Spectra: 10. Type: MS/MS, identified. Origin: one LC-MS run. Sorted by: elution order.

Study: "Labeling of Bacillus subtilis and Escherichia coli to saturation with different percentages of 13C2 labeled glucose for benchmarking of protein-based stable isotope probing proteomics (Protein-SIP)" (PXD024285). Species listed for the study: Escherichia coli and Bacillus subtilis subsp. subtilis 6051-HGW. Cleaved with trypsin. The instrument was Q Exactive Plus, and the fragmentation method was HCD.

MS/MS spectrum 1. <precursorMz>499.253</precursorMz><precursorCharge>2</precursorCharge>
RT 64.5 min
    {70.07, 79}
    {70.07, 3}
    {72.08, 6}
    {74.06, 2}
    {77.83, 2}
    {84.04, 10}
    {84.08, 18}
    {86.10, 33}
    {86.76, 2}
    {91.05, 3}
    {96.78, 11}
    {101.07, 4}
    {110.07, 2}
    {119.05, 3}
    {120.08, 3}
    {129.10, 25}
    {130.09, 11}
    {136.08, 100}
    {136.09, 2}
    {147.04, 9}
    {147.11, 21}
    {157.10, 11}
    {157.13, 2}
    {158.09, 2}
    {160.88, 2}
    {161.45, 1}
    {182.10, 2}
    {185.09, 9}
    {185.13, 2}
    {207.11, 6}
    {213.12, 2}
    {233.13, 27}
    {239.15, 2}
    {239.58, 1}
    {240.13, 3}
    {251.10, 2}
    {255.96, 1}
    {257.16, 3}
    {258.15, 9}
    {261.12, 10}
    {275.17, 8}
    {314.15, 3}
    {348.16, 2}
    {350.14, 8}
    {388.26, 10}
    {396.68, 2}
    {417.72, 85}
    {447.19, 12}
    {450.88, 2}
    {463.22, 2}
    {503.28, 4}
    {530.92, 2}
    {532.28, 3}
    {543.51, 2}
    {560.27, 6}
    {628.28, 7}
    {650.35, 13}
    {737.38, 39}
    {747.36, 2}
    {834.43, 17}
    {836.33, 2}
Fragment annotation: y1 at 147.11 | y2 at 275.17 | y3 at 388.26 | y4 at 503.28 | y5 at 650.35 | y6 at 737.38 | y7 at 834.43 | y7^2+ at 417.72 | b2 at 261.12 | b3 at 348.16 | y1-H2O at 129.10 | y1-NH3 at 130.09 | y2-H2O at 257.16 | y2-NH3 at 258.15 | a2 at 233.13 | PS-CO internal at 157.10 | PS internal at 185.09 | SFD internal at 350.14 | PSFD internal at 447.19 | SFDI internal at 463.22 | PSFDI internal at 560.27 | immonium P at 70.07 | immonium Q-NH3 at 84.04 | immonium K-NH3 at 84.08 | immonium L/I at 86.10 | immonium Q at 101.07 | immonium F at 120.08 | immonium Y at 136.08
Candidate: YPSFDIQK
Chance of being right: 99%
Runners-up: none close
Molecular formula: C47H68N10O14 | Theoretical neutral mass: 996.4916 Da | Measured neutral mass: 996.491 Da | Residues whose order the peaks leave open: none

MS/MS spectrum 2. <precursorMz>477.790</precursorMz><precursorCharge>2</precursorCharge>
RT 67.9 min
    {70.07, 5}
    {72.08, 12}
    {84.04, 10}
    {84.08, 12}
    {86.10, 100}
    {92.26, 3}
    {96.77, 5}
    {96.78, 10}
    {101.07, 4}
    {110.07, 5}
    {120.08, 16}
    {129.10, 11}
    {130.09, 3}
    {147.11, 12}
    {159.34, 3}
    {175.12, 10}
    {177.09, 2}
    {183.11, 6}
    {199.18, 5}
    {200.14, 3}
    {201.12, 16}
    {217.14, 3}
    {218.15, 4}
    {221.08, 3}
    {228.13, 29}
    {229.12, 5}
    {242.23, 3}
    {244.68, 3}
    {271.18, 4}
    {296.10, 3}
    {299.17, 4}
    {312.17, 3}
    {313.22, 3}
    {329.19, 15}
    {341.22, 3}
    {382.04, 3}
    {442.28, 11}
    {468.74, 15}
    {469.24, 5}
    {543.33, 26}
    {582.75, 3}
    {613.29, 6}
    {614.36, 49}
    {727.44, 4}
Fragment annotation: y1 at 175.12 | y3 at 329.19 | y4 at 442.28 | y5 at 543.33 | y6 at 614.36 | y7 at 727.44 | b3 at 228.13 | b4 at 341.22 | y3-NH3 at 312.17 | y6-NH3^2+ at 299.17 | a3 at 200.14 | a4 at 313.22 | immonium P at 70.07 | immonium L/I at 86.10
Candidate: GGLIATLPGR
Chance of being right: 99%
Runners-up: none close
Molecular formula: C42H75N13O12 | Theoretical neutral mass: 953.5658 Da | Measured neutral mass: 953.565 Da | Residues whose order the peaks leave open: G1-L3, P8-G9

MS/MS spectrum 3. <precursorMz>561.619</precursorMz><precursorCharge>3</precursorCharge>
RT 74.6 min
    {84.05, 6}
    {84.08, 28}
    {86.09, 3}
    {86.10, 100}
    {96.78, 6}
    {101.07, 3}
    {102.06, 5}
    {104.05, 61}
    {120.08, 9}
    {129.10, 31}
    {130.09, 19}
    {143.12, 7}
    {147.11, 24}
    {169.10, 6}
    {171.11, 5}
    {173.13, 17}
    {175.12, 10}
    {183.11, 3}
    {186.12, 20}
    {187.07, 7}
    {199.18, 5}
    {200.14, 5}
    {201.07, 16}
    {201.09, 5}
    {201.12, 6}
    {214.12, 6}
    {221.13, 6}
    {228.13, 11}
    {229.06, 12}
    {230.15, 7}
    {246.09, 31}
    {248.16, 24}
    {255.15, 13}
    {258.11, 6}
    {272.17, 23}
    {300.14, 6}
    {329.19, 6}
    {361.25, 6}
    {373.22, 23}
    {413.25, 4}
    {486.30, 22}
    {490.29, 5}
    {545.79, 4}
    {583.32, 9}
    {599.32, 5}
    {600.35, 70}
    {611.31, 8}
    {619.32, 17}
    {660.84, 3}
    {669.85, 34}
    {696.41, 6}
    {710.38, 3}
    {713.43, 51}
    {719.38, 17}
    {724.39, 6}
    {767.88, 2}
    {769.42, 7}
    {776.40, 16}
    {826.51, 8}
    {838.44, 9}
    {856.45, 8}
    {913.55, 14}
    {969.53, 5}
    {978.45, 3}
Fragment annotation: y1 at 147.11 | y2 at 248.16 | y3 at 361.25 | y4 at 490.29 | y9^2+ at 545.79 | y10^2+ at 619.32 | y11^2+ at 669.85 | y12^2+ at 719.38 | y13^2+ at 776.40 | b2 at 246.09 | y1-H2O at 129.10 | y1-NH3 at 130.09 | y2-H2O at 230.15 | y11-H2O^2+ at 660.84 | y12-H2O^2+ at 710.38 | b2-NH3 at 229.06 | VT-CO internal at 173.13 | VT-H2O internal at 183.11 | VT internal at 201.12 | NV internal at 214.12 | immonium E-H2O at 84.05 | immonium K-NH3 at 84.08 | immonium L/I at 86.10 | immonium E at 102.06 | immonium M at 104.05 | immonium F at 120.08
Candidate: MNVTFTLRDDELTK
Chance of being right: 99%
Runners-up: none close
Molecular formula: C72H119N19O25S | Theoretical neutral mass: 1681.8345 Da | Measured neutral mass: 1681.835 Da | Residues whose order the peaks leave open: T6-D10
Apparently also in the isolation window: GKQVGEAVSILNLTPR/3 at m/z 561.33, with y1 at 175.12 | b2 at 186.12 | y2 at 272.17 | y3 at 373.22 | b4 at 413.25 | y4 at 486.30 | b6 at 599.32 | y5 at 600.35 | y6 at 713.43 | b8 at 769.42 | y7 at 826.51 | b9 at 856.45 | y8 at 913.55

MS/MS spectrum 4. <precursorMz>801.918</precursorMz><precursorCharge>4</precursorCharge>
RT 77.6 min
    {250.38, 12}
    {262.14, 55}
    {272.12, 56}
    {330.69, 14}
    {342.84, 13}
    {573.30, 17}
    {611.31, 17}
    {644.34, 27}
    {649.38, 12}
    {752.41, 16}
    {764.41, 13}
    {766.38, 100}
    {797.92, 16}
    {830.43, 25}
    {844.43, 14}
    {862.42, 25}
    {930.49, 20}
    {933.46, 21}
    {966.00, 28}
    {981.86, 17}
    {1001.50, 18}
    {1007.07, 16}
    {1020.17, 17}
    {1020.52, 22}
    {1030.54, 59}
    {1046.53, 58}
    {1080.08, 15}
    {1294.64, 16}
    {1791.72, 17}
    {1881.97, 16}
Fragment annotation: y2 at 262.14 | y5^2+ at 330.69 | y14^2+ at 766.38 | y15^2+ at 830.43 | y17^2+ at 930.49 | y18^2+ at 966.00 | y18^3+ at 644.34 | y19^2+ at 1030.54 | y20^2+ at 1080.08 | b8 at 862.42 | b9 at 933.46 | b10 at 1046.53 | b11^2+ at 573.30 | b28^3+ at 981.86 | b29^3+ at 1020.17 | y7-H2O at 844.43 | b3-H2O at 272.12 | b15-H2O^2+ at 764.41
Candidate: TTSISKDEAIVEATVKPVDASSLSDRIEDK
Chance of being right: 90%
Runners-up: none close
Molecular formula: C135H230N36O53 | Theoretical neutral mass: 3203.6409 Da | Measured neutral mass: 3203.643 Da | Residues whose order the peaks leave open: T1-E8, T14-V15, P17-D25, R26-E28

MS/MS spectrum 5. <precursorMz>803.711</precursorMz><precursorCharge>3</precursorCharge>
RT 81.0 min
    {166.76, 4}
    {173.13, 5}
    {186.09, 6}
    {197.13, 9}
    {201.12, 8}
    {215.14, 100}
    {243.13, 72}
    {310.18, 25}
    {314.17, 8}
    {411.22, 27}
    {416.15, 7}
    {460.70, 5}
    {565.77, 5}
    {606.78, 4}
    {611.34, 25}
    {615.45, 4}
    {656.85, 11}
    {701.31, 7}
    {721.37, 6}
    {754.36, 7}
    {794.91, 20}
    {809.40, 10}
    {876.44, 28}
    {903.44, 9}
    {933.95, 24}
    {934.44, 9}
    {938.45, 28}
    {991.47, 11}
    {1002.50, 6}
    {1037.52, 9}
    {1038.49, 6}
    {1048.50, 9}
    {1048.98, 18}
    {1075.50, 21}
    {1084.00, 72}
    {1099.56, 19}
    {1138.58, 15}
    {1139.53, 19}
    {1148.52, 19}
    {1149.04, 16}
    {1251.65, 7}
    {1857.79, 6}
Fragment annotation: y2 at 310.18 | y3 at 411.22 | y5 at 611.34 | y9 at 1099.56 | y11^2+ at 656.85 | y12^2+ at 721.37 | y13^2+ at 794.91 | y14^2+ at 876.44 | y15^2+ at 933.95 | y16^2+ at 991.47 | y17^2+ at 1048.50 | y18^2+ at 1084.00 | y19^2+ at 1148.52 | b2 at 243.13 | b3 at 314.17 | y18-NH3^2+ at 1075.50 | y19-H2O^2+ at 1139.53 | a2 at 215.14 | TV-CO internal at 173.13 | AN internal at 186.09 | TV internal at 201.12
Candidate: LEANDDYFEGRPYLDTVTYK
Chance of being right: 99%
Runners-up: none close
Molecular formula: C109H157N25O37 | Theoretical neutral mass: 2408.1172 Da | Measured neutral mass: 2408.111 Da | Residues whose order the peaks leave open: G10-R11, P12-D15, T16-V17, Y19-K20

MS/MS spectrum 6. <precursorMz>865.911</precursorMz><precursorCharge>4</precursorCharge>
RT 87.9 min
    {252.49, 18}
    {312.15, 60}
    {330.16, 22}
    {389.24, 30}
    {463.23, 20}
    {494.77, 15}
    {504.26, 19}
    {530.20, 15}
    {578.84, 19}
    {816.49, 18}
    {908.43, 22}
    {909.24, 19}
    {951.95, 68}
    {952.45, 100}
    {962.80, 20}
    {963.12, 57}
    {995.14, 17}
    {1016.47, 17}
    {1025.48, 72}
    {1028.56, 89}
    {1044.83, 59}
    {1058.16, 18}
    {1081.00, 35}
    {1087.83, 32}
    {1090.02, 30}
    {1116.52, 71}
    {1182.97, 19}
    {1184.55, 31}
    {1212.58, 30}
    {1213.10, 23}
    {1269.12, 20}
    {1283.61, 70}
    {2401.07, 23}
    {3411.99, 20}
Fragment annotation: y3 at 389.24 | y4 at 504.26 | y7 at 816.49 | y9 at 1028.56 | y16^2+ at 908.43 | y17^2+ at 951.95 | y18^2+ at 1025.48 | y21^2+ at 1212.58 | y22^2+ at 1269.12 | y25^3+ at 962.80 | y29^3+ at 1116.52 | b3 at 330.16 | b10 at 1184.55 | b11 at 1283.61 | y18-H2O^2+ at 1016.47 | y19-NH3^2+ at 1081.00 | b3-H2O at 312.15 | PDHI internal at 463.23 | y17^2+ M+1 at 952.45
Candidate: LSEMNPDHIFVQFSDDENADKPDALKDLEK
Chance of being right: 90%
Runners-up: none close
Molecular formula: C150H230N38O54S | Theoretical neutral mass: 3459.6140 Da | Measured neutral mass: 3459.615 Da | Residues whose order the peaks leave open: S2-E3, M4-N5, P6-H8, D15-K21, P22-D23, A24-K26, L28-K30

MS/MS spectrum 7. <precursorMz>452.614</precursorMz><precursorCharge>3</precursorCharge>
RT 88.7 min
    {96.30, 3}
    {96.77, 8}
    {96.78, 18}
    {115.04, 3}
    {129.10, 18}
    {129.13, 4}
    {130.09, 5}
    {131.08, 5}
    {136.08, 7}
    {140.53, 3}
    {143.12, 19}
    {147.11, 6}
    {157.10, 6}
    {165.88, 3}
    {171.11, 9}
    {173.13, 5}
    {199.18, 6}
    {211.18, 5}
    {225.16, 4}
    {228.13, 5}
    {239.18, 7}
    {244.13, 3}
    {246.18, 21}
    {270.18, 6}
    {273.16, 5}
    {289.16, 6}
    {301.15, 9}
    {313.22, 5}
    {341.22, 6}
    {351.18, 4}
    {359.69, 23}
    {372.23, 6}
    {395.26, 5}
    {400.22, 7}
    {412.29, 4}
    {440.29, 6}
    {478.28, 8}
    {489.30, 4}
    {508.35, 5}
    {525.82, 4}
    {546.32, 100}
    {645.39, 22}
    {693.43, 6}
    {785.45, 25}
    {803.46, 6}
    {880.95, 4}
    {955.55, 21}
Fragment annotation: y1 at 147.11 | y2 at 246.18 | y3^2+ at 173.13 | y5 at 489.30 | y6 at 546.32 | y7 at 645.39 | y9 at 803.46 | b2 at 157.10 | b3 at 270.18 | b5 at 440.29 | y1-NH3 at 130.09 | y9-H2O at 785.45 | y11-H2O at 955.55 | y11-H2O^2+ at 478.28 | b8-H2O at 693.43 | a2 at 129.10 | a5 at 412.29 | GL-CO internal at 143.12 | GL internal at 171.11 | GLG internal at 228.13 | VGS internal at 244.13 | VGSG internal at 301.15 | GLLG internal at 341.22
Candidate: VGLLGLGTVGSGVVK
Chance of being right: 99%
Runners-up: none close
Molecular formula: C61H110N16O18 | Theoretical neutral mass: 1354.8184 Da | Measured neutral mass: 1354.820 Da | Residues whose order the peaks leave open: V1-G2, L4-G5, G7-T8, S11-G12

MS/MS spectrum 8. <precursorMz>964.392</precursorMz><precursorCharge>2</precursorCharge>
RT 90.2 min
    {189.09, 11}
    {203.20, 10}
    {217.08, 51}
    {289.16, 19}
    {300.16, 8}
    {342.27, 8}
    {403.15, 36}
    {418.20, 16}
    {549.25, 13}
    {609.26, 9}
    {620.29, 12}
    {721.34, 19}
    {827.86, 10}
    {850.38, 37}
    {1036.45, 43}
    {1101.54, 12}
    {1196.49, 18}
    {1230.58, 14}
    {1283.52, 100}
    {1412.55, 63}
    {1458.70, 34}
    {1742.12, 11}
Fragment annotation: y3 at 289.16 | y4 at 418.20 | y5 at 549.25 | y6 at 620.29 | y7 at 721.34 | y8 at 850.38 | y9 at 1036.45 | y10 at 1196.49 | y11 at 1283.52 | y12 at 1412.55 | b2 at 217.08 | b4 at 403.15 | a2 at 189.09
Candidate: SEADLESC(+57.02)WETAMEGGR
Chance of being right: 99%
Runners-up: none close
Molecular formula: C77H118N22O32S2 | Theoretical neutral mass: 1926.7724 Da | Measured neutral mass: 1926.769 Da | Residues whose order the peaks leave open: S1-E2, A3-D4, G15-R17

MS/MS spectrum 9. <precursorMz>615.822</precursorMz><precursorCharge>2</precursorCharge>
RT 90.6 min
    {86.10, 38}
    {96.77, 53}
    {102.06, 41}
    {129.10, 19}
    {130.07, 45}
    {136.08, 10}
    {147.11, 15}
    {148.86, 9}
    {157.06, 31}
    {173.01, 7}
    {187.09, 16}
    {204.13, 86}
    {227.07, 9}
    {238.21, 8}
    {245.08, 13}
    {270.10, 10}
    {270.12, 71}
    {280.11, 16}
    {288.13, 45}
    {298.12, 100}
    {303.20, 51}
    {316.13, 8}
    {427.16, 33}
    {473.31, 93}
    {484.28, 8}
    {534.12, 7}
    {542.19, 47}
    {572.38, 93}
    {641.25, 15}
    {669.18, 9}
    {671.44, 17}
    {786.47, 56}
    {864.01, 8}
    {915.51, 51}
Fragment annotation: y1 at 147.11 | y2 at 204.13 | y3 at 303.20 | y5 at 473.31 | y6 at 572.38 | y7 at 671.44 | y8 at 786.47 | y9 at 915.51 | b2 at 316.13 | y1-H2O at 129.10 | b2-H2O at 298.12 | b3-H2O at 427.16 | b4-H2O at 542.19 | b5-H2O at 641.25 | a1 at 102.06 | a2 at 288.13 | ED-H2O internal at 227.07 | ED internal at 245.08 | immonium L/I at 86.10
Candidate: EWEDVVGLVGK
Chance of being right: 99%
Runners-up: none close
Molecular formula: C56H87N13O18 | Theoretical neutral mass: 1229.6292 Da | Measured neutral mass: 1229.629 Da | Residues whose order the peaks leave open: E1-W2, G7-L8

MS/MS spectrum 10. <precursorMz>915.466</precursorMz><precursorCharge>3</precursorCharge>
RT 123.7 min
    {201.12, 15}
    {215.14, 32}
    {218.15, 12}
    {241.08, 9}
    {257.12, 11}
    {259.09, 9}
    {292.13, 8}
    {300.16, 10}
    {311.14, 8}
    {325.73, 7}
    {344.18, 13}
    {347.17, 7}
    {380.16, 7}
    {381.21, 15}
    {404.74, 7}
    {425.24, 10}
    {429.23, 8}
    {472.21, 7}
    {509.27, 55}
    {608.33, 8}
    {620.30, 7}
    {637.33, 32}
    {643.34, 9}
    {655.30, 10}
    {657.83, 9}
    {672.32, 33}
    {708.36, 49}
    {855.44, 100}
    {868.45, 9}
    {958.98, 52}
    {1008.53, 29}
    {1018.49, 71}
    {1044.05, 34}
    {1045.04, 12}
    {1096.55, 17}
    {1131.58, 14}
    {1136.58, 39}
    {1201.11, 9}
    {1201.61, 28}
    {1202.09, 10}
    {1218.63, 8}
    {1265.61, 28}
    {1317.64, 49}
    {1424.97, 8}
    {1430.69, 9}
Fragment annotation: y2 at 218.15 | y3 at 381.21 | y5 at 509.27 | y6 at 637.33 | y7 at 708.36 | y8 at 855.44 | y9 at 1018.49 | y10 at 1131.58 | y12 at 1317.64 | b2 at 201.12 | b4 at 429.23 | b6 at 672.32 | b8 at 868.45 | b10 at 1096.55 | y6-NH3 at 620.30 | b6-NH3 at 655.30 | AQG internal at 257.12 | GAY internal at 292.13 | LGE internal at 300.16 | YF internal at 311.14 | FAQ internal at 347.17 | PVID internal at 425.24 | PVIDFA internal at 643.34
Candidate: SILDNEPVIDFALGELYFAQGAYAK
Chance of being right: 99%
Runners-up: none close
Molecular formula: C128H190N28O39 | Theoretical neutral mass: 2743.3745 Da | Measured neutral mass: 2743.376 Da | Residues whose order the peaks leave open: S1-I2, L3-D4, N5-E6, P7-V8, I9-D10, F11-L13, G14-E15, G21-A22, A24-K25